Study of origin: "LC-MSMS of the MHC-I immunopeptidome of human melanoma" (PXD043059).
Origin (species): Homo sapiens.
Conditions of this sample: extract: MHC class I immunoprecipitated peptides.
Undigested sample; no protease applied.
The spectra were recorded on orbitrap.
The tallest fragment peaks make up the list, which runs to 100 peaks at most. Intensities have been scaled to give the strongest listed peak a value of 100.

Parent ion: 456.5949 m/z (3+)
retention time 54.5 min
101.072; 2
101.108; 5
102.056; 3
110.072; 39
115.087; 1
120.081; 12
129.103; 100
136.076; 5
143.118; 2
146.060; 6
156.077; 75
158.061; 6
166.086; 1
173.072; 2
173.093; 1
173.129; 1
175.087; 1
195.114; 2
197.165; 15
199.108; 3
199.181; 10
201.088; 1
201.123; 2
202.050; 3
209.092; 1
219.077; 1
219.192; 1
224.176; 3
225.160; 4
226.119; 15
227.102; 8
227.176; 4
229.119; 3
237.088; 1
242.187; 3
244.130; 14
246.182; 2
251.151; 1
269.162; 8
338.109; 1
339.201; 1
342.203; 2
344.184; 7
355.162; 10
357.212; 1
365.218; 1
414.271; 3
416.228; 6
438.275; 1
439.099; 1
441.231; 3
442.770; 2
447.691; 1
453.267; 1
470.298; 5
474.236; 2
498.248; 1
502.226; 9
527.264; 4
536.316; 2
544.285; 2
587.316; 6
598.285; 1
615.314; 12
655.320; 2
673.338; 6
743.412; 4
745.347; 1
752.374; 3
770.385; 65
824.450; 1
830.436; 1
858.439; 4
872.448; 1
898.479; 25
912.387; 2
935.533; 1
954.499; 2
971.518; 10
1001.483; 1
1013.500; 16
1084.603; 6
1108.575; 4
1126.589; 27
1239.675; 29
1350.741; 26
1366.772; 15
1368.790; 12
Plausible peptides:
* KLLDKPEQFLH: 99%
Formula: C64H102N16O17
Precursor error: +1.4 ppm
Intensity explained: 59%
Backbone bonds with an ion: 10 of 10
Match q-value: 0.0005
Organism: Homo sapiens
Order not fixed by the main ion series: none
Fragment assignments: Q immonium 101.07; a1+ 101.11; E immonium 102.06; H immonium 110.07; F immonium 120.08; y1+ 156.08; PE-CO internal 199.11; LL-CO internal 199.18; LD-CO internal 201.12; PE-H2O internal 209.09; b2-H2O+ 224.18; b2-NH3+ 225.16; PE internal 227.10; LL internal 227.18; LD internal 229.12; b2+ 242.19; DK internal 244.13; y2-H2O+ 251.15; y2+ 269.16; LLD internal 342.20; PEQ internal 355.16; LDK internal 357.21; y3+ 416.23; y7-NH3++ 441.23; b4-NH3+ 453.27; b4+ 470.30; y8-H2O++ 498.25; y4-NH3+ 527.26; y4+ 544.29; PEQFL internal 615.31; y5-H2O+ 655.32; y5+ 673.34; y6-H2O+ 752.37; y6+ 770.39; y7+ 898.48; y8+ 1013.50; y9-H2O+ 1108.58; y9+ 1126.59; y10+ 1239.68